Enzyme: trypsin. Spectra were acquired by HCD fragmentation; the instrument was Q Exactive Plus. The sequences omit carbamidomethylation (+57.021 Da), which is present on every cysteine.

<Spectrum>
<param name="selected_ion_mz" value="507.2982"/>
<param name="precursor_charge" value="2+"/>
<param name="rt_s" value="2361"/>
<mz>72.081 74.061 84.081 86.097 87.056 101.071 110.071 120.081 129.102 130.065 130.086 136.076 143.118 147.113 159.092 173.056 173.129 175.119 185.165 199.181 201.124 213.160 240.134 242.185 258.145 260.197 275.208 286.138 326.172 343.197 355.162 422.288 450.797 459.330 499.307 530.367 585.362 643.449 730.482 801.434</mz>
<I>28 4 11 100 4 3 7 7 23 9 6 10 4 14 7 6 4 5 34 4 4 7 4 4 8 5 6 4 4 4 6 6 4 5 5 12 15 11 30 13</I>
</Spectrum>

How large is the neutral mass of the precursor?
By the relation M = (m/z − 1.00728) × 2, M is 1012.582 Da.

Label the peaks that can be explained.
147.113  y_1
260.197  y_2
585.362  y_5
801.434  y_7
213.160  b_2
129.102  y_1-H2O
130.086  y_1-NH3
242.185  y_2-H2O
185.165  a_2
326.172  PDI internal
72.081  imm V
74.061  imm T
84.081  imm K-NH3
86.097  imm L/I

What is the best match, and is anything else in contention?
* VITDPDILK [confident]

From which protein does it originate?
Diacylglycerol kinase alpha (DGKA, P23743), residues 635 to 643.

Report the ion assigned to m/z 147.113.
m/z 147.113 = y_1; the last residue (K), charge 1+.

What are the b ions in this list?
b2.

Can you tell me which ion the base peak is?
What appears at m/z 86.097 is imm L/I, namely the immonium ion of leucine or isoleucine.